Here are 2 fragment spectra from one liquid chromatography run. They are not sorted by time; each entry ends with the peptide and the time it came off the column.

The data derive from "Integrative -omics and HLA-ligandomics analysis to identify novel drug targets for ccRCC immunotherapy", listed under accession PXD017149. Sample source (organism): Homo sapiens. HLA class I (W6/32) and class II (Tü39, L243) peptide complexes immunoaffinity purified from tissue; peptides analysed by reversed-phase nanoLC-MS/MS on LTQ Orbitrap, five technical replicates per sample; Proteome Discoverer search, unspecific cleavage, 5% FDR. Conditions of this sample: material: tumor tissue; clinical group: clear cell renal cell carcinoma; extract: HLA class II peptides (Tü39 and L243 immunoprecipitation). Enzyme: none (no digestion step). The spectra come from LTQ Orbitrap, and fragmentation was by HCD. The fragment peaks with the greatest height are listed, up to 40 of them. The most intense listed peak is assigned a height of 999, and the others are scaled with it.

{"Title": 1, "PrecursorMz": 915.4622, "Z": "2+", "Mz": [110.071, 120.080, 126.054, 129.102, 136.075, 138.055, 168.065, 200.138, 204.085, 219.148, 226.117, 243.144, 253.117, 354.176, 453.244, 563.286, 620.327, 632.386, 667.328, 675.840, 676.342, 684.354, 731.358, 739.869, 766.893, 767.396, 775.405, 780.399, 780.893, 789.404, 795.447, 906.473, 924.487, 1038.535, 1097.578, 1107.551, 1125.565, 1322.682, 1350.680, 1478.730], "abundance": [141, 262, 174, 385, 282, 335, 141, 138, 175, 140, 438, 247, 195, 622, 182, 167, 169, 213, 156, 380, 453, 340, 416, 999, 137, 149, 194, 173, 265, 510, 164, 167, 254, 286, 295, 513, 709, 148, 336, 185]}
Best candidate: KIRAYYENSPQQVFS, 99%
Fragment matches:
mz,ion
120.080,immonium F
136.075,immonium Y
226.117,internal-PQ
253.117,y2
354.176,internal-PQQ
453.244,internal-PQQV
563.286,b9^2
632.386,b5
667.328,b11-17^2
675.840,b11^2
676.342,b11^2 isotope
731.358,b12-17^2
739.869,b12^2
780.399,b13-18^2
780.893,b13-17^2
789.404,b13^2
795.447,b6
924.487,b7
1038.535,b8
1107.551,b9-18
1125.565,b9
1322.682,a11
1350.680,b11
1478.730,b12
Retention time: 51.9 min

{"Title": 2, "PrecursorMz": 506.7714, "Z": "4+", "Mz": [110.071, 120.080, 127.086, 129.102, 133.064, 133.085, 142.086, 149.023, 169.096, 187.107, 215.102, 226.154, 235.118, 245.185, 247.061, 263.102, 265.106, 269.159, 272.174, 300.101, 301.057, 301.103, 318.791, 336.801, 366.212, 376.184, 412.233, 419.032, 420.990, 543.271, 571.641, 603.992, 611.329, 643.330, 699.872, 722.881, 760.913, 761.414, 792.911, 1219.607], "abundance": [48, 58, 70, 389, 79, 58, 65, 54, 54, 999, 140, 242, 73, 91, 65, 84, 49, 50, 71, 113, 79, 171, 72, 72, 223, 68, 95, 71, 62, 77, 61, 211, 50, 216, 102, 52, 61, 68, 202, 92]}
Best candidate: DVPKWISIM(+15.99)TERSVPHL, 99%
Fragment matches:
mz,ion
110.071,immonium H
187.107,a2
215.102,b2
226.154,internal-PK
235.118,internal-PH
269.159,y2
366.212,y3
412.233,internal-PKW
543.271,y9^2
571.641,y14^3
603.992,y15^3
611.329,y11-64^2
643.330,y11^2
699.872,y12^2
760.913,y13-64^2
761.414,y13-64^2 isotope
792.911,y13^2
Retention time: 71.0 min